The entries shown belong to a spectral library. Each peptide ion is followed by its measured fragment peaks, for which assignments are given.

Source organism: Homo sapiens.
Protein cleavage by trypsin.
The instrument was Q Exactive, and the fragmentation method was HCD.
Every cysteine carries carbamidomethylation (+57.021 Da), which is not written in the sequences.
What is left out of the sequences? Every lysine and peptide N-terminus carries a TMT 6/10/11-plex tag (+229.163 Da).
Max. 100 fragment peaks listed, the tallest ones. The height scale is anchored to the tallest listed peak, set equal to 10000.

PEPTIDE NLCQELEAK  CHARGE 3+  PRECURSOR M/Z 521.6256
1519.181 / 116
874.428 / 4731 b5
873.428 / 110
857.401 / 473 b5-NH3
846.435 / 1896 a5
830.439 / 141
829.408 / 530
818.480 / 408 y5
800.476 / 223 y5-H2O
755.377 / 114
745.386 / 3992 b4
717.391 / 1163 a4
689.439 / 3000 y4
654.377 / 486
634.354 / 1088
617.327 / 6318 b3
600.299 / 129 b3-NH3
589.332 / 2225 a3
576.355 / 8364 y3
575.352 / 405
558.345 / 1672 y3-H2O
555.627 / 127
543.346 / 141
526.319 / 2742
475.346 / 143
474.323 / 2195
473.326 / 182
457.297 / 7065 b2
456.294 / 138
447.312 / 10000 y2
446.308 / 308
437.718 / 438
429.302 / 2378 a2
418.995 / 137
418.139 / 106 internal CQE
417.034 / 366
415.036 / 106
401.112 / 281
376.275 / 6108 y1
375.272 / 138
373.196 / 142
373.118 / 146
365.239 / 112
361.026 / 544
359.249 / 139 y1-NH3
359.028 / 308
347.972 / 106
346.973 / 1650
344.976 / 575
344.213 / 6245 b1
331.254 / 130
317.681 / 107
316.218 / 638 a1
309.167 / 938
308.160 / 443
301.058 / 3792
299.062 / 3955
295.169 / 329
289.097 / 175 internal CQ
283.048 / 402
283.031 / 130
281.051 / 161
263.663 / 1609
258.108 / 874 internal QE
255.149 / 320
248.181 / 849
243.134 / 508 internal EL
241.092 / 171
241.081 / 1660
240.097 / 510 internal QE-H2O
239.094 / 328
237.665 / 717
230.170 / 3870 tag ion
229.153 / 127
227.039 / 105
225.043 / 376
224.160 / 178 y2++
223.063 / 171
215.155 / 435
215.139 / 799 internal EL-CO
198.087 / 127
197.129 / 670
195.077 / 291
188.159 / 110
186.153 / 137
183.077 / 272
178.064 / 140
176.159 / 388
175.156 / 107
175.119 / 180
173.149 / 145
169.133 / 136
169.052 / 513
168.054 / 177
167.055 / 1868
155.081 / 378
149.045 / 714
136.075 / 142
133.043 / 1481 imm C(cam)
120.081 / 459
Estimated probability: 99%

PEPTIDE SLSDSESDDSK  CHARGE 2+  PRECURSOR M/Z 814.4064
1590.475 / 336
1530.773 / 255
1473.684 / 2845
1470.676 / 3000
1469.673 / 271
1455.670 / 1055
1454.665 / 740
1452.666 / 880
1399.629 / 266
1398.648 / 922
1380.633 / 301
1357.773 / 252
1311.606 / 315 y10
1310.621 / 242
1289.012 / 286
1270.544 / 335
1252.547 / 349 b10
1198.525 / 1235 y9
1180.515 / 285 y9-H2O
1165.502 / 3994 b9
1111.492 / 717 y8
1093.502 / 422
1050.477 / 2615 b8
996.466 / 4002 y7
978.461 / 298 y7-H2O
970.346 / 214
942.772 / 210
935.457 / 344 b7
895.203 / 216
849.434 / 309
848.417 / 1635 b6
839.342 / 296
830.416 / 289 b6-H2O
820.428 / 611 a6
805.400 / 2266 prec-H2O++
799.404 / 346
780.393 / 1644 y5
719.373 / 970 b5
703.609 / 221
693.358 / 405 y4
691.388 / 274
632.345 / 7192 b4
631.108 / 226
629.339 / 223
578.334 / 3157 y3
560.365 / 281
535.329 / 221
534.586 / 207
517.316 / 1277 b3
499.258 / 235
481.824 / 199
463.307 / 9799 y2
430.286 / 2293 b2
412.275 / 222 b2-H2O
402.291 / 1333 a2
400.611 / 181
386.164 / 189
376.275 / 1899 y1
360.690 / 177
354.092 / 177
332.713 / 175
317.202 / 4153 b1
313.245 / 253
289.207 / 1194 a1
288.166 / 168
230.170 / 10000 tag ion
229.166 / 285
219.476 / 214
198.499 / 120
188.159 / 858
186.153 / 691
178.660 / 142
175.156 / 965
173.149 / 902
155.126 / 149
125.876 / 114
125.488 / 106
122.925 / 100
Estimated probability: 99%

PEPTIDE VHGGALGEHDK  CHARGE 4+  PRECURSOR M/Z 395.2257
1449.569 / 165
1329.246 / 163
932.586 / 154
821.486 / 225 b7
814.426 / 1201 y5
757.404 / 197 y4
747.681 / 157
651.378 / 2627 b5
634.368 / 800
631.355 / 912
630.357 / 250
628.363 / 1895 y3
623.381 / 858 a5
614.373 / 527
594.297 / 155
586.376 / 715
580.342 / 1300 b4
556.797 / 448 y9++
547.792 / 228 y9-H2O++
528.288 / 219 y8++
523.320 / 282 b3
519.279 / 238 y8-H2O++
512.304 / 206
501.286 / 768
491.302 / 7173 y2
490.318 / 816
489.359 / 473
484.273 / 1527
483.274 / 517
475.767 / 284 b8++
473.292 / 454 y2-H2O
472.285 / 172
466.298 / 906 b2
464.258 / 1215 y6++
461.772 / 175
439.158 / 197 internal GEHD
433.298 / 553
430.284 / 170
427.248 / 284
417.222 / 160 y10+++
415.250 / 575
411.246 / 1410 b7++
407.717 / 1519 y5++
404.234 / 983
398.712 / 170 y5-H2O++
390.198 / 264
389.705 / 177
382.733 / 463 b6++
376.276 / 7734 y1
370.201 / 663 y4-H2O++
368.737 / 851
365.239 / 211
364.693 / 236
345.199 / 461
344.699 / 214
329.238 / 7754 b1
328.236 / 213
326.192 / 4731 b5++
326.173 / 175
324.130 / 579 internal GEH
317.202 / 272
314.685 / 3770 y3++
313.243 / 210
312.194 / 1926
306.119 / 543 internal GEH-H2O
301.244 / 3687 a1
301.207 / 167
300.155 / 159 internal LGE
290.674 / 8125 b4++
276.676 / 601
271.175 / 268
271.104 / 192
267.108 / 153 internal EH
262.163 / 2439 b3++
253.093 / 669 internal HD
249.098 / 422 internal EH-H2O
248.181 / 1379
248.166 / 929
242.150 / 177 internal GAL
237.150 / 522 y2-H2O++
233.652 / 4890 b2++
233.150 / 176
230.170 / 10000 tag ion
221.103 / 482
219.655 / 8608
219.153 / 194
211.658 / 575
195.077 / 521
188.160 / 492
187.071 / 151 internal GE
186.153 / 207
186.087 / 688 internal GGA
175.156 / 436
175.119 / 2465
173.150 / 287
171.112 / 227 internal LG
158.092 / 750
157.134 / 232
141.066 / 276
120.081 / 1155
Estimated probability: 99%

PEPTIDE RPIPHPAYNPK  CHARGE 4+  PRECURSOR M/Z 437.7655
830.521 / 807 b5
802.524 / 465 a5
777.371 / 166
728.414 / 180
693.460 / 332 b4
629.351 / 102 b9-H2O++
600.359 / 209
598.340 / 395
596.410 / 334 b3
587.373 / 227 y3
579.382 / 657 b3-NH3
568.414 / 273 a3
567.846 / 294
567.342 / 237
551.387 / 152
529.319 / 179
526.304 / 669
499.809 / 1396 b7++
499.311 / 182
489.361 / 604
487.269 / 476
486.284 / 539
485.812 / 476
473.329 / 4692 y2
472.324 / 131
469.762 / 541
464.290 / 1003 b6++
447.313 / 237
444.265 / 175
415.763 / 10000 b5++
415.262 / 298
410.585 / 102
401.766 / 5039
400.276 / 241
393.769 / 328
386.270 / 289 b1
376.276 / 4612 y1
375.255 / 201
369.245 / 255
367.229 / 373
365.704 / 282
365.202 / 275
358.228 / 375
347.234 / 1504 b4++
345.197 / 214
344.250 / 342
343.254 / 103
339.236 / 410
334.193 / 102
333.541 / 252 b7+++
333.237 / 407
325.239 / 242
324.210 / 593
317.202 / 461
313.243 / 210
301.183 / 608
300.682 / 575
298.708 / 422 b3++
290.710 / 184
284.711 / 414
277.512 / 535 b5+++
277.163 / 1351
276.197 / 258
268.180 / 961
258.671 / 648
248.181 / 2013
242.160 / 217
241.083 / 135
237.168 / 1210 y2++
235.119 / 273 internal PH
233.092 / 186
230.170 / 3616 tag ion
207.124 / 457 internal PH-CO
188.159 / 157
183.149 / 203
176.160 / 183
175.156 / 103
175.119 / 473
173.149 / 101
173.128 / 175
170.120 / 196
169.097 / 800 internal PA
141.102 / 679 internal PA-CO
136.076 / 2280 imm Y
120.081 / 104
Estimated probability: 99%

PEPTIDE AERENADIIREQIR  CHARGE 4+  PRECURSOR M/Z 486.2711
1025.570 / 160 y8-NH3
861.384 / 534
860.383 / 343
857.375 / 419
817.497 / 540
816.499 / 398
814.416 / 341
813.496 / 163
812.412 / 377 b5-NH3
797.459 / 1227 y6-NH3
791.920 / 179
754.460 / 171
726.469 / 194
698.367 / 685 b4-NH3
684.380 / 1846 y5-NH3
678.864 / 433 y11++
667.351 / 381
655.433 / 185
644.312 / 411
642.354 / 350
640.378 / 331
636.404 / 859
629.851 / 192
627.283 / 422
624.347 / 155
621.340 / 443 b9++
620.330 / 178
614.344 / 796 y10++
605.830 / 688 y10-NH3++
596.656 / 756
595.989 / 1094
595.650 / 675
595.318 / 200
580.993 / 686
580.657 / 590
579.379 / 331
569.323 / 913 b3-NH3
564.796 / 1692 b8++
558.636 / 166
557.323 / 992 y9++
552.295 / 1044 b12+++
545.304 / 1733 y4
544.329 / 271
542.964 / 1007
541.329 / 310
527.296 / 386 y4-H2O
521.804 / 865 y8++
516.255 / 647
515.286 / 170
510.267 / 409
509.944 / 349
508.254 / 10000 b7++
507.754 / 468
504.945 / 482 y12+++
500.277 / 546
482.270 / 364
473.329 / 500
472.262 / 968
471.759 / 330
466.595 / 420 b10+++
466.297 / 1124
464.290 / 4695 y7++
459.253 / 184
450.739 / 768 b6++
447.277 / 792
444.266 / 450
436.744 / 629
433.215 / 692
430.249 / 1133 b2
429.266 / 323
416.262 / 1087 y3
415.224 / 665 b5++
407.748 / 368 y6++
402.254 / 464 a2
401.225 / 167
400.275 / 161
399.235 / 463 y3-NH3
376.276 / 2214
367.229 / 1510
358.200 / 362 b4++
351.206 / 359 y5++
345.197 / 638
344.203 / 395
342.693 / 177 y5-NH3++
339.234 / 326
318.705 / 197
301.207 / 1285 b1
293.679 / 600 b3++
288.203 / 580 y2
273.212 / 673 a1
271.177 / 327 y2-NH3
269.124 / 365
255.145 / 177
251.114 / 188
248.180 / 1078
241.129 / 339
230.170 / 2115 tag ion
201.124 / 158
175.119 / 3501 y1
158.092 / 1016 y1-NH3
Estimated probability: 99%